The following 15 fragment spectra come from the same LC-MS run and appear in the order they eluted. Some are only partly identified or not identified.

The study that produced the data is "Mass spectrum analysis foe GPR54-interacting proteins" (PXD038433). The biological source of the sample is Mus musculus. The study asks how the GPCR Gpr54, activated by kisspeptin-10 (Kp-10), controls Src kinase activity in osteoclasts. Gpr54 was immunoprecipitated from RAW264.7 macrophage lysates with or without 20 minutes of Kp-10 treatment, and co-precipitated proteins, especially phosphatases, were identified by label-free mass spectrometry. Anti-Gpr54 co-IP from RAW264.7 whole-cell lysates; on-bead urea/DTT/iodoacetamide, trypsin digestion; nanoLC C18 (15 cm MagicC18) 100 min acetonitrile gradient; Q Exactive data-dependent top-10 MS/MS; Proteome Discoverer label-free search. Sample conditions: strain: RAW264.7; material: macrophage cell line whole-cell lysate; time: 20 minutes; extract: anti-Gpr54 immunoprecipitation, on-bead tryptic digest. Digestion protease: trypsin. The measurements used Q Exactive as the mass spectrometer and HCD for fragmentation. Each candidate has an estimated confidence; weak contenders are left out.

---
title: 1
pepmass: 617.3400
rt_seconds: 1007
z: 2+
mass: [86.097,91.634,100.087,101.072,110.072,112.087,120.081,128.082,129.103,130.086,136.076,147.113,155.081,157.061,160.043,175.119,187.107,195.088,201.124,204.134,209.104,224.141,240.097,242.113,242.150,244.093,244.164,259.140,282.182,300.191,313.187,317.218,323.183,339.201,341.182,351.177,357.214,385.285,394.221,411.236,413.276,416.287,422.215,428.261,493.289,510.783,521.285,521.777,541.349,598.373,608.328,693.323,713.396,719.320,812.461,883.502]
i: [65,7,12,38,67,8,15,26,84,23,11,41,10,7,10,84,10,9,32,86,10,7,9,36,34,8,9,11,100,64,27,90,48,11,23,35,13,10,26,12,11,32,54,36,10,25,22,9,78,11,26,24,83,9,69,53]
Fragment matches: a1 at 129.103 | y1 at 175.119 | y7 at 713.396 | y5 at 541.349 | y8 at 812.461 | immonium H at 110.072 | immonium L/I at 86.097 | b4 at 422.215 | y9 at 883.502 | a3 at 323.183 | y4 at 428.261 | b3 at 351.177 | precursor-H2O²⁺ at 608.328 | a4 at 394.221 | y10²⁺ at 510.783 | b7 at 693.323 | b5 at 521.285 | y4-NH3 at 411.236 | a5 at 493.289 | int(HA) at 209.104 | int(PG) at 155.081 | int(GH) at 195.088 | immonium R-NH3 at 112.087
Leading candidate: [Formyl]-KGHAVGDIPGVR (tentative, 50%); or K[Formyl]GHAVGDIPGVR (doubtful, 15%)

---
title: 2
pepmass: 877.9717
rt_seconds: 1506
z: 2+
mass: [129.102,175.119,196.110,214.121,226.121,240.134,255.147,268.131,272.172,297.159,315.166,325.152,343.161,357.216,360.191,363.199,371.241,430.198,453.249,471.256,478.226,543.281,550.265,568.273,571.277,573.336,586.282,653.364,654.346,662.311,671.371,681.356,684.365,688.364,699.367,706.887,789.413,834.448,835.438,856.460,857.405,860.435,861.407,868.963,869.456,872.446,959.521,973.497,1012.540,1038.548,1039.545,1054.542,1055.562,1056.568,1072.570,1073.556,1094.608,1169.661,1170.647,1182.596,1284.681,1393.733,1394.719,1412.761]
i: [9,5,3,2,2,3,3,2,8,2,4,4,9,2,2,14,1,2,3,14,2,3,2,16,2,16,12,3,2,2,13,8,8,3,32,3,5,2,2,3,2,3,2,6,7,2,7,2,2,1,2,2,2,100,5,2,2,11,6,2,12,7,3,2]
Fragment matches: y10 at 1056.568 | b6 at 699.367 | y5 at 573.336 | b5-H2O at 568.273 | b4 at 471.256 | a6 at 671.371 | y12 at 1284.681 | b5 at 586.282 | y11 at 1169.661 | a1 at 129.102 | b3 at 343.161 | b6-H2O at 681.356 | y2 at 272.172 | precursor-NH3²⁺ at 869.456 | y9 at 959.521 | precursor-H2O²⁺ at 868.963 | y1 at 175.119 | y7 at 789.413 | a3 at 315.166 | b3-H2O at 325.152 | y13²⁺ at 706.887 | y6 at 688.364 | y2-NH3 at 255.147 | b2-H2O at 196.110 | b4-H2O at 453.249 | y10-NH3 at 1039.545 | b2 at 214.121 | int(KDI) at 357.216 | b11 at 1182.596 | y13 at 1412.761 | b8-H2O at 835.438 | y3 at 371.241 | y10-H2O at 1038.548
Leading candidate: [Formyl]-KGEKDIPGLTDTTVPR (leaning, 75%); or K[Formyl]GEKDIPGLTDTTVPR (doubtful, 5%)

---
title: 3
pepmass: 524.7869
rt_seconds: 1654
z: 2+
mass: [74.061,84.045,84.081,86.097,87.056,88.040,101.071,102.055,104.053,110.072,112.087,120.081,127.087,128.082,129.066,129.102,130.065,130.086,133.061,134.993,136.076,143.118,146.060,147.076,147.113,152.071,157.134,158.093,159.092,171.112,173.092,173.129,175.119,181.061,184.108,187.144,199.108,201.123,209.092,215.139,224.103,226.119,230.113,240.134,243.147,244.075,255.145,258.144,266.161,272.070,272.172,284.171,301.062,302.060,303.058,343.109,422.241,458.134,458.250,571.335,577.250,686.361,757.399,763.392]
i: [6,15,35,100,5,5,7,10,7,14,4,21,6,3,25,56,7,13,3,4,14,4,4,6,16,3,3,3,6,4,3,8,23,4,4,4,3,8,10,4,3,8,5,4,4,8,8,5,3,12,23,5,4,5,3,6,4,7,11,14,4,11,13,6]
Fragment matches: none
Leading candidate: no confident match

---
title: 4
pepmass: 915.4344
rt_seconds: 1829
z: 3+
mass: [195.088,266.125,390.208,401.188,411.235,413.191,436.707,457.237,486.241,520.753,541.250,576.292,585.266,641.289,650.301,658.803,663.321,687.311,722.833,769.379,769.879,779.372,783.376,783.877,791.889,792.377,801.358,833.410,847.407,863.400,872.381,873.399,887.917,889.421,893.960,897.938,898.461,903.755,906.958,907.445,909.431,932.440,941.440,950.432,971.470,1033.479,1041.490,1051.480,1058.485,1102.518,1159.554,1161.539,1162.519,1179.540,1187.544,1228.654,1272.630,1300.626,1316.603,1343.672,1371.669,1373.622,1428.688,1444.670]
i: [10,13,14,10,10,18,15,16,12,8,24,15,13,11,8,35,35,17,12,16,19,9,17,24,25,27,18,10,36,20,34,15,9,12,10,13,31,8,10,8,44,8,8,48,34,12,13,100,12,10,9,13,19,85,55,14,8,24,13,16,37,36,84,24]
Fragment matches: y10 at 1051.480 | y11 at 1179.540 | b13 at 1428.688 | b10 at 1187.544 | y9 at 950.432 | precursor-H2O³⁺ at 909.431 | b12 at 1371.669 | y13 at 1373.622 | b15²⁺ at 847.407 | y12²⁺ at 658.803 | y6 at 663.321 | b8 at 971.470 | y7 at 792.377 | b14²⁺ 13C at 783.877 | b11 at 1300.626 | b4 at 541.250 | y14 at 1444.670 | y8 at 863.400 | y11-NH3 at 1162.519 | b3 at 413.191 | b6 at 801.358 | b14²⁺ at 783.376 | y13²⁺ at 687.311 | a12 at 1343.672 | b7²⁺ at 436.707 | y5 at 576.292 | y4 at 390.208 | y12 at 1316.603 | y11-H2O at 1161.539 | b16²⁺ at 897.938 | b10-H2O²⁺ at 585.266 | b19²⁺ at 1041.490 | int(HQ) at 266.125 | y14²⁺ at 722.833 | y10-H2O at 1033.479 | b16-NH3²⁺ at 889.421 | b8²⁺ at 486.241 | b9 at 1058.485 | y21²⁺ at 1102.518 | b6²⁺ at 401.188 | int(GH) at 195.088 | a10 at 1159.554 | y15²⁺ at 779.372 | a11 at 1272.630 | b17²⁺ at 941.440 | y12-NH3²⁺ at 650.301 | b9-H2O²⁺ at 520.753 | y9-H2O at 932.440
Leading candidate: [Formyl]-NNRQPYAVSELAGHQTSAESWGTGR (fairly confident, 85%)

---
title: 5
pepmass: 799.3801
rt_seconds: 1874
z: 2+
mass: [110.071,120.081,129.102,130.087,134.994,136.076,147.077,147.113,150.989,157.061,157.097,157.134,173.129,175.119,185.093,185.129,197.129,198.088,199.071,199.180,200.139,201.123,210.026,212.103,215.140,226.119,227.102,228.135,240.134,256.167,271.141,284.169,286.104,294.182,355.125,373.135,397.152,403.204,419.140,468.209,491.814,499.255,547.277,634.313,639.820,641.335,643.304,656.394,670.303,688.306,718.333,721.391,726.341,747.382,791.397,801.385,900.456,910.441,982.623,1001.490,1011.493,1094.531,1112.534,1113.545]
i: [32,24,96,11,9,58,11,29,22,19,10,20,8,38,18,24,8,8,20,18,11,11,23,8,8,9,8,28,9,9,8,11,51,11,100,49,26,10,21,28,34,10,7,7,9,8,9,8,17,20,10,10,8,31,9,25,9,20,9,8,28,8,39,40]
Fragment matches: b4-H2O at 355.125 | y1-H2O at 129.102 | immonium Y at 136.076 | b3 at 286.104 | b4 at 373.135 | y9 13C at 1113.545 | y9 at 1112.534 | immonium H at 110.071 | y6 at 747.382 | y1 at 147.113 | y8 at 1011.493 | b5-H2O at 468.209 | immonium F at 120.081 | y7 at 910.441 | b7 at 688.306 | b2 at 157.061 | b7-H2O at 670.303 | int(SI) at 201.123 | y1-NH3 at 130.087 | y2 at 284.169 | y4 at 499.255 | y9-H2O at 1094.531 | int(SI-CO) at 173.129 | int(IT) at 215.140 | int(IT-H2O) at 197.129
Leading candidate: [Formyl]-GAESITTYTFNTHK (fairly confident, 90%)

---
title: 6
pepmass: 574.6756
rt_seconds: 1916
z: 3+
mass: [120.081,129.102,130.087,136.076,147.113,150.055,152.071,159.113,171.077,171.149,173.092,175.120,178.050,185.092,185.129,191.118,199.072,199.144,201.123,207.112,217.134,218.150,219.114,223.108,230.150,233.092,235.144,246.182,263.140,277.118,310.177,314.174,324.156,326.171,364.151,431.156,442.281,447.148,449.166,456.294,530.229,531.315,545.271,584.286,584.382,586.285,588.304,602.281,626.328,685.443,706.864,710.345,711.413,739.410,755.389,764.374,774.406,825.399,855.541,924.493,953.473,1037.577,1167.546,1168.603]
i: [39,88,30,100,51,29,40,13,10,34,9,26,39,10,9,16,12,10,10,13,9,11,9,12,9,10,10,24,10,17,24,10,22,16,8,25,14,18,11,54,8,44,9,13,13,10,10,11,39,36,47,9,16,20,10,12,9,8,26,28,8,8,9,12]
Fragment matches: y4 at 456.294 | b5 at 626.328 | y6 at 685.443 | b8 at 924.493 | y1 at 175.120 | y8 at 855.541 | b6 at 739.410 | a6 at 711.413 | b9 at 1037.577
Leading candidate: [Formyl]-VLRDNIQGITKPAIR (tentative, 60%)

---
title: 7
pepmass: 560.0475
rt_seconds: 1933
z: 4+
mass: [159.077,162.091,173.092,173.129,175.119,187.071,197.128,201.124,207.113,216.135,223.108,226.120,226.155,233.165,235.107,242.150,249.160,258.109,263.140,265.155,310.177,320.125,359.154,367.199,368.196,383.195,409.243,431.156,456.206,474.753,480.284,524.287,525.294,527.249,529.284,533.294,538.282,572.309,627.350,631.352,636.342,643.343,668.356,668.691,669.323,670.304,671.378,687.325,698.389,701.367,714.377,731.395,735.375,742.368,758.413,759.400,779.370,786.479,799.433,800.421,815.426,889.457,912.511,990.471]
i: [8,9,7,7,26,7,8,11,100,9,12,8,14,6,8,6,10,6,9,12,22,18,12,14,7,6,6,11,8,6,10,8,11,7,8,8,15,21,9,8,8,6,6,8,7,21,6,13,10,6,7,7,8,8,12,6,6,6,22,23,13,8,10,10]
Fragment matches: a2 at 207.113 | y2 at 310.177 | y7 at 799.433 | y3 at 367.199 | int(KDD) at 359.154 | y9²⁺ at 525.294 | y8 at 912.511 | y6 at 698.389 | y4 at 480.284 | y5 at 627.350 | b2 at 235.107 | y16²⁺ at 889.457 | y18³⁺ 13C at 668.691 | y11²⁺ at 631.352 | int(PKDD) at 456.206 | int(PKDDA) at 527.249 | b18³⁺ at 643.343 | y18³⁺ at 668.356
Leading candidate: SFPKDDASKP[Oxidation]VHLTAFLGYK (tentative, 50%); or SFPKDDASKPVH[Oxidation]LTAFLGYK (doubtful, 25%)

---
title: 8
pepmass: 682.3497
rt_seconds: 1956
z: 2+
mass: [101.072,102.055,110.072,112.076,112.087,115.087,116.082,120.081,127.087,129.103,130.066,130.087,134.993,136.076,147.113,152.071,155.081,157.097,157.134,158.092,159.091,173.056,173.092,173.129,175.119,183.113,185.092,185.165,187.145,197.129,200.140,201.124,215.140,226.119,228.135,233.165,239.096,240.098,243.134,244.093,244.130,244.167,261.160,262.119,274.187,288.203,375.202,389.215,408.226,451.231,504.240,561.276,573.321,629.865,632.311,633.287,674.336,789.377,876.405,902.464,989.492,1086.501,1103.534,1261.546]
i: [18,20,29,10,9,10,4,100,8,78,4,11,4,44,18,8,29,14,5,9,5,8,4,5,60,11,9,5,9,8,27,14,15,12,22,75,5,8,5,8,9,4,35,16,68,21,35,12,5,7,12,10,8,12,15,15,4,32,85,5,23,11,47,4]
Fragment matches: immonium F at 120.081 | y7 at 876.405 | a2 at 233.165 | y2 at 274.187 | y1 at 175.119 | y9 at 1103.534 | b3 at 375.202 | b2 at 261.160 | y6 at 789.377 | int(NL-CO) at 200.140 | y8 at 989.492 | int(NL) at 228.135 | immonium E at 102.055 | int(FN) at 262.119 | y5 at 633.287 | int(LS) at 201.124 | int(SK[Formyl]-H2O) at 226.119 | y4 at 504.240 | y3 at 389.215 | y9-NH3 at 1086.501 | int(LS-H2O) at 183.113 | immonium R-NH3 at 112.087 | int(SK[Formyl]) at 244.130 | y1-NH3 at 158.092 | int(LS-CO) at 173.129
Leading candidate: LFNLSK[Formyl]EDDVR (fairly confident, 90%)

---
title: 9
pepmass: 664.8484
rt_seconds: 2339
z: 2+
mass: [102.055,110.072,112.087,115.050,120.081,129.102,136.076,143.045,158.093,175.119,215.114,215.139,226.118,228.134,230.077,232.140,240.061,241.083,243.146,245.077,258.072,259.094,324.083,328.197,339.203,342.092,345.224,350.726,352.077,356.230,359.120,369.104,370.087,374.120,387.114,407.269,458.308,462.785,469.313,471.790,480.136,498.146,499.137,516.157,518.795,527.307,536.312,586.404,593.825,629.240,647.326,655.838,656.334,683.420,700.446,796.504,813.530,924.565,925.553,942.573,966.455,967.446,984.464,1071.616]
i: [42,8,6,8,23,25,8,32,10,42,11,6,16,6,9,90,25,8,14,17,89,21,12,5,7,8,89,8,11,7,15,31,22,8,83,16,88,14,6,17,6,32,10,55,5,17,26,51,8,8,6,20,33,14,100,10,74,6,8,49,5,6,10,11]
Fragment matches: y6 at 700.446 | y2 at 232.140 | b2 at 258.072 | y3 at 345.224 | y4 at 458.308 | b3 at 387.114 | y7 at 813.530 | b4 at 516.157 | y5 at 586.404 | y8 at 942.573 | y1 at 175.119 | immonium E at 102.055 | precursor-NH3²⁺ at 656.334 | b4-H2O at 498.146 | b1 at 143.045 | b3-H2O at 369.104 | y9²⁺ at 536.312 | b2-H2O at 240.061 | b3-NH3 at 370.087 | int(EE) at 259.094 | precursor-H2O²⁺ at 655.838 | int(DE) at 245.077 | y8²⁺ at 471.790 | y9-H2O²⁺ at 527.307 | y7²⁺ at 407.269 | a3 at 359.120 | y8-H2O²⁺ at 462.785 | y6-NH3 at 683.420 | int(NK) at 243.146 | y9 at 1071.616 | y2-NH3 at 215.114 | y7-NH3 at 796.504 | y1-NH3 at 158.093 | b8 at 984.464 | a2 at 230.077 | y8-NH3 at 925.553 | b5 at 629.240 | a1 at 115.050 | y10²⁺ at 593.825 | int(EE-H2O) at 241.083 | y6²⁺ at 350.726 | int(DEE) at 374.120 | int(LNK) at 356.230 | immonium R-NH3 at 112.087 | int(LN) at 228.134 | int(LNKL) at 469.313 | y8-H2O at 924.565 | b8-H2O at 966.455 | y3-NH3 at 328.197
Leading candidate: [Formyl]-NDEELNKLLGR (fairly confident, 90%)

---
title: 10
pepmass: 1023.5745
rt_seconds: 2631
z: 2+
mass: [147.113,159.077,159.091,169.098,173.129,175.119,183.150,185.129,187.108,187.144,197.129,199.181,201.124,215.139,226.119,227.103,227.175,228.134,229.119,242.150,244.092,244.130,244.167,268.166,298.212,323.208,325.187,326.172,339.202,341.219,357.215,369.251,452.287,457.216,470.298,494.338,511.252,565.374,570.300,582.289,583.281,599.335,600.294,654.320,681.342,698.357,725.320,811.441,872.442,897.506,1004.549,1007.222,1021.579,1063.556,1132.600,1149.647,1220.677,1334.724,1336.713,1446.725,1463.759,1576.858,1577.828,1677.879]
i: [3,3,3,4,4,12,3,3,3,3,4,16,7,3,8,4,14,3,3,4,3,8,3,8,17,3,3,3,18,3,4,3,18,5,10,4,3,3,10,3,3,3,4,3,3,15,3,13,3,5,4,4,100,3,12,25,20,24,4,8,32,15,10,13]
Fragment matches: y9 at 1021.579 | y13 at 1463.759 | y10 at 1149.647 | y12 at 1334.724 | y11 at 1220.677 | int(QPI) at 339.202 | b5-H2O at 452.287 | b3 at 298.212 | a2 at 199.181 | y6 at 698.357 | y14 at 1576.858 | b2 at 227.175 | y15 at 1677.879 | y7 at 811.441 | y1 at 175.119 | y10-NH3 at 1132.600 | y5 at 570.300 | b5 at 470.298 | int(AAT) at 244.130 | int(QP) at 226.119 | y13-NH3 at 1446.725 | y4 at 457.216 | b9 at 897.506 | y9-NH3 at 1004.549 | int(LQ) at 242.150 | int(TI-H2O) at 197.129 | int(IAAT) at 357.215 | int(EN) at 244.092 | b6-H2O at 565.374 | int(TI-CO) at 187.144 | y6-NH3 at 681.342 | int(TI) at 215.139 | int(IA) at 185.129 | b4 at 369.251
Leading candidate: IIAATIENAQPILQID[Dehydrated]NAR (fairly confident, 85%)

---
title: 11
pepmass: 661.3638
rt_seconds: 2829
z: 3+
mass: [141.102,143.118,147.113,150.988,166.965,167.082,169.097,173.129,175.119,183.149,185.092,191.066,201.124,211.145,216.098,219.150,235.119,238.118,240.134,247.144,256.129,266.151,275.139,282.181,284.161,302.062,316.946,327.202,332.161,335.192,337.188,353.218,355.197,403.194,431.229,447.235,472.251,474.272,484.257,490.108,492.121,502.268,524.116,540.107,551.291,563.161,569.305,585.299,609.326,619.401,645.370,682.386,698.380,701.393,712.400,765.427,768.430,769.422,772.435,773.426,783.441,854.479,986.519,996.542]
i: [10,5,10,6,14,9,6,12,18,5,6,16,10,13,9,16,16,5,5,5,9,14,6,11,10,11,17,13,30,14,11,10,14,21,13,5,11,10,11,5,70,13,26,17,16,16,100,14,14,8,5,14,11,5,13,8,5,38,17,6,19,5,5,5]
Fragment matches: y5 at 569.305 | y7 at 769.422 | b3 at 332.161 | b4 at 403.194 | b8 at 772.435 | y5-H2O at 551.291 | y3 at 335.192 | y6 at 682.386 | b15-H2O²⁺ at 698.380 | y4 at 472.251 | y1 at 147.113 | b2 at 275.139 | b10 at 986.519 | b7 at 701.393 | y10 at 996.542 | a2 at 247.144 | y18²⁺ at 854.479
Leading candidate: [Formyl]-VFGALKGAVDGGLSIPHSTK (fairly confident, 85%)

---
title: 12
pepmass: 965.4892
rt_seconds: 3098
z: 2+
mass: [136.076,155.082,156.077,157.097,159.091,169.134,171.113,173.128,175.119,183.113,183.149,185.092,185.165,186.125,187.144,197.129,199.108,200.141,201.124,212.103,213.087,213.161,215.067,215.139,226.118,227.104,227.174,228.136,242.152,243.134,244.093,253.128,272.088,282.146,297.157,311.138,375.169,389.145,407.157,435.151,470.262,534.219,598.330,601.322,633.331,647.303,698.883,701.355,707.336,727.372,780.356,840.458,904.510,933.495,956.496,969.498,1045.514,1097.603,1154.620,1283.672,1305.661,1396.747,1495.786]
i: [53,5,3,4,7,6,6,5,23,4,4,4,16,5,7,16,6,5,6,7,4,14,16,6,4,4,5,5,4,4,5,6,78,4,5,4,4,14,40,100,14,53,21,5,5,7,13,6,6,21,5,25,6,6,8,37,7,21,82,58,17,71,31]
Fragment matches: b4 at 435.151 | y9 at 1154.620 | b3 at 272.088 | y11 at 1396.747 | y10 at 1283.672 | immonium Y at 136.076 | b5 at 534.219 | a4 at 407.157 | y7 at 969.498 | y12 at 1495.786 | y6 at 840.458 | y1 at 175.119 | y8 at 1097.603 | y5 at 727.372 | y4 at 598.330 | int(VL-CO) at 185.165 | b2 at 215.067 | int(VL) at 213.161 | y11²⁺ at 698.883 | precursor-H2O²⁺ at 956.496 | b6 at 647.303 | int(LE-CO) at 215.139 | a3 at 244.093 | y10-H2O²⁺ at 633.331 | int(GK) at 186.125 | int(FY) at 311.138 | int(LE) at 243.134
Leading candidate: [Formyl]-ADGYVLEGKELEFYLR (fairly confident, 90%)

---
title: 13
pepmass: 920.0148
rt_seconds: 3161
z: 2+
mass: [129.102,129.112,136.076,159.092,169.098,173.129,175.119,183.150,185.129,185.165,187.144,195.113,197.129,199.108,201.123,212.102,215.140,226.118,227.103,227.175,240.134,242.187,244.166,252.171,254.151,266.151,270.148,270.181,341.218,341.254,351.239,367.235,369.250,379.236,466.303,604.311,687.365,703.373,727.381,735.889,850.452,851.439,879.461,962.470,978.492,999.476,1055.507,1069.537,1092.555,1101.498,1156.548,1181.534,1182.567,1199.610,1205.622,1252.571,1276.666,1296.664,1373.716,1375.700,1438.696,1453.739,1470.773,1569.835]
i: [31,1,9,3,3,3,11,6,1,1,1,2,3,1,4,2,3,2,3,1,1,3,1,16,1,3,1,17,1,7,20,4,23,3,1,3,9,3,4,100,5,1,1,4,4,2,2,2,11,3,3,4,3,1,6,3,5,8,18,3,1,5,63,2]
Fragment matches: y13²⁺ at 735.889 | y13 at 1470.773 | b3 at 369.250 | b3-H2O at 351.239 | y12 at 1373.716 | b2 at 270.181 | b2-H2O at 252.171 | y1 at 175.119 | y9 at 1092.555 | y12²⁺ at 687.365 | a3 at 341.254 | y10 at 1205.622 | y7 at 850.452 | y11 at 1276.666 | y13-NH3 at 1453.739 | y8 at 978.492 | y13-NH3²⁺ at 727.381 | int(PPAI) at 379.236 | int(PA) at 169.098 | int(PPA) at 266.151 | int(VP) at 197.129 | y6 at 703.373 | a2 at 242.187 | y14 at 1569.835 | int(PP) at 195.113 | b4 at 466.303 | int(AI) at 185.129 | immonium R at 129.112
Leading candidate: [Formyl]-LKVPPAINQFTQALDR (leaning, 65%); or LK[Formyl]VPPAINQFTQALDR (doubtful, 20%)

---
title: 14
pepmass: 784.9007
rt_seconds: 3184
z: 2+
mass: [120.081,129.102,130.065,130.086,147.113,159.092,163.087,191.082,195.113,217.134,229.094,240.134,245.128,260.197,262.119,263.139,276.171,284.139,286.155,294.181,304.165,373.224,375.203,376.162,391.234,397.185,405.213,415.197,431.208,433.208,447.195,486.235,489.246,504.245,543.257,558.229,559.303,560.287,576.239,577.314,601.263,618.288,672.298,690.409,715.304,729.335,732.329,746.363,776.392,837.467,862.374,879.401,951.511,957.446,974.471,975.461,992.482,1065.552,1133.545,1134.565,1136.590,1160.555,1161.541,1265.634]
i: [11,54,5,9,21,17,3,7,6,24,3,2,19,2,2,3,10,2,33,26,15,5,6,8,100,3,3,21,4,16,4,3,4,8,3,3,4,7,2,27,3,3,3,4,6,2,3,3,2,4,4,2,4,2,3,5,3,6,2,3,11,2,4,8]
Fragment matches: y3 at 391.234 | y1-H2O at 129.102 | b2-H2O at 286.155 | y4 at 577.314 | y2 at 294.181 | int(PF-CO) at 217.134 | y1 at 147.113 | b3-H2O at 415.197 | int(PF) at 245.128 | immonium W at 159.092 | b3 at 433.208 | b2 at 304.165 | y9 at 1136.590 | immonium F at 120.081 | a2 at 276.171 | y1-NH3 at 130.086 | b4 at 504.245 | y10 at 1265.634 | int(NNF) at 376.162 | y4-NH3 at 560.287 | y8 at 1065.552 | int(NFL) at 375.203 | b6-NH3 at 715.304 | y3-H2O at 373.224 | b8-NH3 at 975.461 | b7-NH3 at 862.374 | int(NNFL) at 489.246 | y7 at 951.511 | int(ANNF) at 447.195 | b9-NH3 at 1161.541 | y6 at 837.467 | y4-H2O at 559.303 | int(WPF) at 431.208 | a3 at 405.213 | b8 at 992.482 | b6 at 732.329 | b5 at 618.288 | int(NN) at 229.094 | b5-NH3 at 601.263 | b4-H2O at 486.235 | b8-H2O at 974.471 | int(NF) at 262.119 | b9-H2O at 1160.555 | b7 at 879.401 | precursor-NH3²⁺ at 776.392 | int(WP) at 284.139
Leading candidate: [Formyl]-FKEANNFLWPFK (fairly confident, 85%)

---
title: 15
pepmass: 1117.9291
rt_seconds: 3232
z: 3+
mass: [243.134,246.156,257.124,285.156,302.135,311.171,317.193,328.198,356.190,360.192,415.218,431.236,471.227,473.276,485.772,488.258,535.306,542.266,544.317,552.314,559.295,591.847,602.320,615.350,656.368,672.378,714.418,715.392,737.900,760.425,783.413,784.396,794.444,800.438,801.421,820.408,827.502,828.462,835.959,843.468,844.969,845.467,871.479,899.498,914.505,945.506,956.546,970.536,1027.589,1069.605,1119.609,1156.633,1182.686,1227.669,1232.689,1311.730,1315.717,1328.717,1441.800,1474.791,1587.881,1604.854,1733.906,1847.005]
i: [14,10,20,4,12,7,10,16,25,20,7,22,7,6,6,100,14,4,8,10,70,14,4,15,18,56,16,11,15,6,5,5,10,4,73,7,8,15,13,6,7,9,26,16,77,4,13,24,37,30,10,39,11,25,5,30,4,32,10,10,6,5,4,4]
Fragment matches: y5 at 488.258 | y9 at 914.505 | y8 at 801.421 | y6 at 559.295 | y7 at 672.378 | y11 at 1156.633 | y10 at 1027.589 | y13 at 1328.717 | b8 at 871.479 | int(LAGN) at 356.190 | y12 at 1227.669 | y4 at 431.236 | int(NAA) at 257.124 | int(PVY) at 360.192 | int(LE) at 243.134 | int(TAE) at 302.135 | y2 at 246.156 | y14 at 1441.800 | y3 at 317.193 | y5-NH3 at 471.227 | int(LTAE) at 415.218 | b9²⁺ at 485.772 | y15 at 1604.854 | y8-H2O at 783.413 | y8-NH3 at 784.396 | y6-NH3 at 542.266 | y17 at 1847.005 | y16 at 1733.906 | int(GVGA) at 285.156
Leading candidate: [Carbamidomethyl]-YRIGVGAPVYMAAVLEYLTAEILELAGNAAR (leaning, 75%)